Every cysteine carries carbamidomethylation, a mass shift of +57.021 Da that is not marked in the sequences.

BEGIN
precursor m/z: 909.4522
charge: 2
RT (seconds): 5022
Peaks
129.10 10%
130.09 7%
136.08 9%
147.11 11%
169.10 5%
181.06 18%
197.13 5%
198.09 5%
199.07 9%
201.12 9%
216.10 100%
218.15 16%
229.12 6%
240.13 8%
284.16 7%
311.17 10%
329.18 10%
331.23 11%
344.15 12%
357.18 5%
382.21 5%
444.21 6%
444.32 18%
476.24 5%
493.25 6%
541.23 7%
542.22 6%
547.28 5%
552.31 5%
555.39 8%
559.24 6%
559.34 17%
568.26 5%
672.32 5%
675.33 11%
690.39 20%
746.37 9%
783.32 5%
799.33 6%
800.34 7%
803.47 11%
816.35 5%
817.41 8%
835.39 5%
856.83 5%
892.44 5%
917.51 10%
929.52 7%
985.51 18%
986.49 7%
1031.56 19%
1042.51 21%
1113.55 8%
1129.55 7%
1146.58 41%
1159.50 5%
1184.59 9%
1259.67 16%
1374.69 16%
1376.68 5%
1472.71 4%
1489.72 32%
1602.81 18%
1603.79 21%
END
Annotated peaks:
147.11	y1
218.15	y2
331.23	y3
444.32	y4
559.34	y5
690.39	y6
803.47	y7
917.51	y8
1031.56	y9
1146.58	y10
1259.67	y11
1374.69	y12
1489.72	y13
1602.81	y14
216.10	b2
329.18	b3
444.21	b4
559.24	b5
672.32	b6
129.10	y1-H2O
130.09	y1-NH3
201.12	y2-NH3
1129.55	y10-NH3
1472.71	y13-NH3
198.09	b2-H2O
199.07	b2-NH3
311.17	b3-H2O
541.23	b5-H2O
229.12	ID internal
344.15	IDD internal
357.18	QID internal
ID: SQIDDLDNNLMDLLAK (confidence 99%)
PTMs: none | Molecular formula: C76H128N20O29S | Monoisotopic mass: 1816.8877 Da | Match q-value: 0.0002 | Precursor neutral mass: 1816.890 Da | Residues the ladder does not order: S1-Q2

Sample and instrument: The sample derives from Segatella baroniae B14. The digesting enzyme was trypsin. Measured on Q Exactive HF (HCD).